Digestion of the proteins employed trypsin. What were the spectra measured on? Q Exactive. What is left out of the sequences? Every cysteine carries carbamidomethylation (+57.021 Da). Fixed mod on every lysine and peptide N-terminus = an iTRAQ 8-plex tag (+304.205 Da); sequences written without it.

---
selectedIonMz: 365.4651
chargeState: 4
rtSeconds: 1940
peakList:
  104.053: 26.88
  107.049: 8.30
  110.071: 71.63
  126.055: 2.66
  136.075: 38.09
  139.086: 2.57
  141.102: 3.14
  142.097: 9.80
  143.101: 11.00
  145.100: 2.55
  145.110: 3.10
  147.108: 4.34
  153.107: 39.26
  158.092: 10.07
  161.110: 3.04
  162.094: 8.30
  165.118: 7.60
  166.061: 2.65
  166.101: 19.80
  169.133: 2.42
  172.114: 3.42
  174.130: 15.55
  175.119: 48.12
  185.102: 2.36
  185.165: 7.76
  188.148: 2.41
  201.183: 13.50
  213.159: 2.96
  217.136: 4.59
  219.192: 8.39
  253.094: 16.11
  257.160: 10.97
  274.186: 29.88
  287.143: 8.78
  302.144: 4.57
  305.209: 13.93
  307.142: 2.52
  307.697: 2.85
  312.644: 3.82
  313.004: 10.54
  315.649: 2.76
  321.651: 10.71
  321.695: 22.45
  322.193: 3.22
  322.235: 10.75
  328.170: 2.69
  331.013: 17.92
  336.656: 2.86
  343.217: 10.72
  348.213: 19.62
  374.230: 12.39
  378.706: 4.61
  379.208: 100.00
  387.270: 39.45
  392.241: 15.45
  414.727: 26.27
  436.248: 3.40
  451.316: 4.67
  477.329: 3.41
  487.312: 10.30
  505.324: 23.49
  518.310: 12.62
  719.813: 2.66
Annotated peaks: y1 +R at 175.119; y2 +V at 274.186; y3 +I at 387.270; y4 +M at 518.310; b1 +S at 392.241; b2 +L at 505.324; b3(2+) +H at 321.695; b4(2+) +D at 379.208; b5(2+) +A at 414.727; y1-17 at 158.092; y2-17 at 257.160; b2-18 at 487.312; a2 at 477.329; internal IV-28 at 185.165; internal IV at 213.159; internal HD at 253.094; imm(M) at 104.053; imm(H) at 110.071; cleaved tag at 305.209
Proposed peptide: SLHDAIMIVR
Est. probability: 99%
Next best: none
Modified residues: only the fixed ones
Bonds covered: 9 of 9
Residues the ladder does not order: none